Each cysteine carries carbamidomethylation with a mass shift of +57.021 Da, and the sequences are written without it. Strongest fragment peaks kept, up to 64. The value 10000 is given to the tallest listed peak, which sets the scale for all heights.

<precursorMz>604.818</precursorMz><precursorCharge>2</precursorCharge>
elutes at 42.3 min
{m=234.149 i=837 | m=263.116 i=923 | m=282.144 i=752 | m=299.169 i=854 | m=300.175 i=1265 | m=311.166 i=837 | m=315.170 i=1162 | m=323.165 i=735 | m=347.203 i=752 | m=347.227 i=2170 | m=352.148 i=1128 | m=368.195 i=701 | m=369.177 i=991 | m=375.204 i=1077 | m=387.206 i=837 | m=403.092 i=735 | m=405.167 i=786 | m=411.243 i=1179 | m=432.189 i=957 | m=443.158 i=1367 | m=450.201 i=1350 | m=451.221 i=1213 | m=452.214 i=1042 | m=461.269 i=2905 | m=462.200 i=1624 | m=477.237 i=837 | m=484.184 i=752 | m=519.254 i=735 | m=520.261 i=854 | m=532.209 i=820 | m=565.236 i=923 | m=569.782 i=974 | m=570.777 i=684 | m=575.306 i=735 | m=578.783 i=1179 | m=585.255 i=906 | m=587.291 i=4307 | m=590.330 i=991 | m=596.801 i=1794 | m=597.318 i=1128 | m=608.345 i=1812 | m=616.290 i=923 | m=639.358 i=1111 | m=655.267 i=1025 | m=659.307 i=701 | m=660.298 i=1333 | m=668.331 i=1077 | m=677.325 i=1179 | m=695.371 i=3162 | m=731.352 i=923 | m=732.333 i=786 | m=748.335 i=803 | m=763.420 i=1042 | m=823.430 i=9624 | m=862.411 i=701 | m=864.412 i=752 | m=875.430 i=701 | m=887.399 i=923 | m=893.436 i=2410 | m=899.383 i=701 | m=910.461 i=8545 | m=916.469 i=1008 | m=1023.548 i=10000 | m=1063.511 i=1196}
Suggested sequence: GQLSQSFNLSK, 99%
Mods: none; Molecular formula: C52H85N15O18; Calculated monoisotopic mass: 1207.6197 Da; Intensity explained: 50%; Bond coverage: 8 of 10; Observed mass: 1207.621 Da; Specificity: one end was not made by the enzyme; Order not shown by the fragments: G1-Q2, S10-K11
Explained peaks: 1023.548 [y9] | 823.430 [y7] | 910.461 [y8] | 695.371 [y6] | 461.269 [y4] | 893.436 [y8-NH3] | 347.227 [y3] | 608.345 [y5] | 450.201 [int(SQSF)] | 375.204 [int(FNL)] | 369.177 [b4-NH3] | 590.330 [y5-H2O] | 299.169 [b3] | 234.149 [y2] | 282.144 [b3-NH3] | 368.195 [b4-H2O] | 862.411 [b8]

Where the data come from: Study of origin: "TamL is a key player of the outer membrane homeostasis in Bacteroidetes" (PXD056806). The origin of the sample is Flavobacterium johnsoniae. The sample: medium: CYE medium. Protein cleavage by trypsin. Run on timsTOF Pro.